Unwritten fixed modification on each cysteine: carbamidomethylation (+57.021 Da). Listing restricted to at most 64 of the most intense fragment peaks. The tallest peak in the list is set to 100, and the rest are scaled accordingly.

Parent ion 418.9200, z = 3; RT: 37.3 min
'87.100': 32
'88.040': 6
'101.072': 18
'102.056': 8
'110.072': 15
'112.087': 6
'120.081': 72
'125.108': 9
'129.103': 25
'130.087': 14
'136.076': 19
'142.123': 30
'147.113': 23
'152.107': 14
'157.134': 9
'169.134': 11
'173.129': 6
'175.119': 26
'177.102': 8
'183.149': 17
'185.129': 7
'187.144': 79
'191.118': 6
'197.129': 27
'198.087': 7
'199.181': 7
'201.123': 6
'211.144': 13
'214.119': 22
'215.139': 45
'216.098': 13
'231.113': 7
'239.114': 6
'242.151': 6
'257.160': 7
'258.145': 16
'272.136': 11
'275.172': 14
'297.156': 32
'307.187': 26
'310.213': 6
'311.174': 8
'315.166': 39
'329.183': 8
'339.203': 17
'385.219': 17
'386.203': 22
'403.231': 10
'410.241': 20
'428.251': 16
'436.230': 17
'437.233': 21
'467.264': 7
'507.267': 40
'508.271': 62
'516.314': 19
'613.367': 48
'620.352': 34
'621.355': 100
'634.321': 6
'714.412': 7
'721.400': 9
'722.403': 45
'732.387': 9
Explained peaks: 101.072 -> Q immonium | 129.103 -> y1-18 | 130.087 -> y1-17 | 147.113 -> y1 | 214.119 -> b2 | 257.160 -> y2-18 | 258.145 -> y2-17 | 275.172 -> y2 | 297.156 -> b3-18 | 307.187 -> y5^2 | 311.174 -> NTL-18 internal | 315.166 -> b3 | 329.183 -> NTL internal | 339.203 -> PLQ internal | 385.219 -> y3-18 | 386.203 -> y3-17 | 403.231 -> y3 | 410.241 -> b4-18 | 428.251 -> b4 | 467.264 -> PLQQ internal | 516.314 -> y4 | 613.367 -> y5 | 714.412 -> y6 | 722.403 -> b7-17
Proposed peptides:
  VNTLITPLQQK, 99%
Mods: none; Calculated mass: 1253.7343 Da; Precursor error: +3.1 ppm; Measured neutral mass: 1253.738 Da; Residues the ladder does not order: V1-N2

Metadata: The peptides come from proteins digested with trypsin. The technique used to fragment the peptides was HCD.